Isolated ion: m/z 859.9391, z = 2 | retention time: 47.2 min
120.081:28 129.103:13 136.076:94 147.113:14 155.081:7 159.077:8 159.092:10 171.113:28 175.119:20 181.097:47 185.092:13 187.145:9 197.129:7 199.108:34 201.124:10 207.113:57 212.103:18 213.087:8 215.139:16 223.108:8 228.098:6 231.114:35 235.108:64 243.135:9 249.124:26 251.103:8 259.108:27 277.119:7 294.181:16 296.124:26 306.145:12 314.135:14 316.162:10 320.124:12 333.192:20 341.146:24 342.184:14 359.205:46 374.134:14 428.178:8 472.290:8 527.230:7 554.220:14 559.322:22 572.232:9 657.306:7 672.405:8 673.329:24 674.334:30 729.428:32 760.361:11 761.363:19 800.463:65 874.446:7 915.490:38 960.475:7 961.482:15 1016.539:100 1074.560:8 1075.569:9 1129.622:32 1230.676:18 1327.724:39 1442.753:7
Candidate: EFDPTITDAGLSLPSR - almost certain, 99%
Mods: none
Theoretical neutral mass: 1717.8523 Da
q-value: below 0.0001
Protein match: Caldesmon 1 (CALD1, A0ABI7WYJ1)
Residues: 190-205
Precursor neutral mass: 1717.864 Da
Assigned peaks:
175.119,y1
359.205,y3
472.290,y4
559.322,y5
672.405,y6
729.428,y7
800.463,y8
915.490,y9
1016.539,y10
1129.622,y11
1230.676,y12
1327.724,y13
1442.753,y14
277.119,b2
259.108,b2-H2O
374.134,b3-H2O
572.232,b5-H2O
249.124,a2
171.113,internal GL
181.097,internal PT-H2O
185.092,internal PS
187.145,internal TI-CO
197.129,internal TI-H2O
199.108,internal PT
201.124,internal LS
213.087,internal DP
215.139,internal TI
296.124,internal DPT-H2O
314.135,internal DPT
120.081,imm. F
Likely co-fragmented peptide: YAASSYLSLSPNEWK, charge 2, m/z 858.42; its peaks: y1 147.113, b2 235.108, b3 306.145, y2 333.192, y5 673.329, y6 760.361, y8 960.475

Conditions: Species of origin: Felis catus. Recorded for this sample: material: brain tissue; health: healthy. Enzymatic digestion was performed using trypsin. Data were collected with HCD fragmentation on Q Exactive HF.